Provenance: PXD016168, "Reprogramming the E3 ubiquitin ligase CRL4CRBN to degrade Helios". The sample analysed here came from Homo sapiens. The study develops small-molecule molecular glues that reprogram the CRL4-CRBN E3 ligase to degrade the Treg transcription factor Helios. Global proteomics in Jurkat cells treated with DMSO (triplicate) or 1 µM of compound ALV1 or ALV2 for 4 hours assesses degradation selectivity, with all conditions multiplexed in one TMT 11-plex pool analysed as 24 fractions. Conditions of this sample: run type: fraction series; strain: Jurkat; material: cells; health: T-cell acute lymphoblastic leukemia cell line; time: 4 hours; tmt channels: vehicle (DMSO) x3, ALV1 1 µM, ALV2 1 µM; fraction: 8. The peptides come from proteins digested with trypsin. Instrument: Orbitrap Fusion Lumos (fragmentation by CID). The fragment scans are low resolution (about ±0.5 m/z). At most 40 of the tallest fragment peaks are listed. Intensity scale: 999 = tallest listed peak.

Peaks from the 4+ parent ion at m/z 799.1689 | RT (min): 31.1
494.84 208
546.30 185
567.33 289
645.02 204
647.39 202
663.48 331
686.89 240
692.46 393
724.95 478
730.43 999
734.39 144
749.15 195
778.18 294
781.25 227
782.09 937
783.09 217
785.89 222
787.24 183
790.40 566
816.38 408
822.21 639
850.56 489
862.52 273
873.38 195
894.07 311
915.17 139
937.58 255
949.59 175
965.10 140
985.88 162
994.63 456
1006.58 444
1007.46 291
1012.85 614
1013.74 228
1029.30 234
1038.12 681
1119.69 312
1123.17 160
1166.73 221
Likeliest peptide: (+229.16)-AASSTSQSGLSNSSHNC(+57.02)SNK(+229.16)PSIGK(+229.16)
Est. probability: 99%
Modified residues: a TMT 6/10/11-plex tag on the N-terminus, carbamidomethylation on C17, a TMT 6/10/11-plex tag on K20 and a TMT 6/10/11-plex tag on K25 | Chemical formula: C122[13C]12H224N37[15N]3O47S | Precursor error: +2.0 ppm | Bond coverage: 13 of 24 | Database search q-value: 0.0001 | Taxon: Homo sapiens | Neutral mass: 3192.646 Da
Peak annotations: 730.43: y5 | 645.02: y8 2+ | 724.95: y9 2+ | 782.09: y10 2+ | 894.07: y12 2+ | 937.58: y13 2+ | 994.63: y14 2+ | 663.48: y14 3+ | 1038.12: y15 2+ | 692.46: y15 3+ | 1123.17: y17 2+ | 1166.73: y18 2+ | 647.39: b5 | 734.39: b6 | 862.52: b7 | 949.59: b8 | 1006.58: b9 | 1119.69: b10 | 816.38: b15 2+ | 873.38: b16 2+ | 822.21: b20 3+ | 1029.30: y15-H2O 2+ | 546.30: b4 or y3 | 1007.46: b9 M+1